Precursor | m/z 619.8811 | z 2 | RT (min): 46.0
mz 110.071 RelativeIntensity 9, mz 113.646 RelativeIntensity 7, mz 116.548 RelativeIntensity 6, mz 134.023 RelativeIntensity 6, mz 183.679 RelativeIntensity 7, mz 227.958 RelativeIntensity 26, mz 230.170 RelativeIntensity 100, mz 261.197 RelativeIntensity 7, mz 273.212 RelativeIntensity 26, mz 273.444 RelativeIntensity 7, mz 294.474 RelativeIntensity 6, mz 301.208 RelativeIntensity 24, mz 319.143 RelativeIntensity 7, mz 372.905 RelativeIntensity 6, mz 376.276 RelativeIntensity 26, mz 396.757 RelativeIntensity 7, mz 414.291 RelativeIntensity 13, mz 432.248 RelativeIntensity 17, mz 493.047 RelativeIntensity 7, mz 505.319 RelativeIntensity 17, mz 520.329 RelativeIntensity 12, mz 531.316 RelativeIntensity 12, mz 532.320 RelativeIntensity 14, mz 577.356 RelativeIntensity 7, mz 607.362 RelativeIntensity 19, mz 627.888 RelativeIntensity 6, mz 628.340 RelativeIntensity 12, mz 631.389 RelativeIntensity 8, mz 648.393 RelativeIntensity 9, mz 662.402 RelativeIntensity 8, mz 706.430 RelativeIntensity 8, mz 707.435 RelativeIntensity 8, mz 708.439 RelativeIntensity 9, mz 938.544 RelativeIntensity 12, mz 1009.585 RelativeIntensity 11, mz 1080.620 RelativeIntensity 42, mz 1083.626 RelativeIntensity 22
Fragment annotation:
- whole tag, 230.170
- a1, 273.212
- b1, 301.208
- y1, 376.276
- b2, 414.291
- b3, 577.356
- b4, 648.393
- y4, 662.402
- y6, 938.544
ID: (+229.16)-ALYASQK(+229.16)
Chance of being right: 98%
Modifications: a TMT 6/10/11-plex tag on the N-terminus and a TMT 6/10/11-plex tag on K7 | Formula: C51[13C]8H97N11[15N]2O15 | Precursor error: +3.3 ppm | Matched intensity: 41% | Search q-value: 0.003 | Source protein: Bruchpilot, isoform N (brp, A0ACD4DAP6) | Species: Drosophila melanogaster | Residues whose order the peaks leave open: S5-Q6

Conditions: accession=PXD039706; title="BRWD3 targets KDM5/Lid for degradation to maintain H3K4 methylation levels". Sampled organism(s): Drosophila melanogaster. Sample conditions: material: embryos; time: 18-24 h after egg laying; extract: anti-HA immunoprecipitation; mixed conditions: BRWD3-HA IP and Oregon-R control IP, 3 replicates each. Protein digestion was performed with trypsin. Acquisition details: instrument Orbitrap Fusion, fragmentation HCD.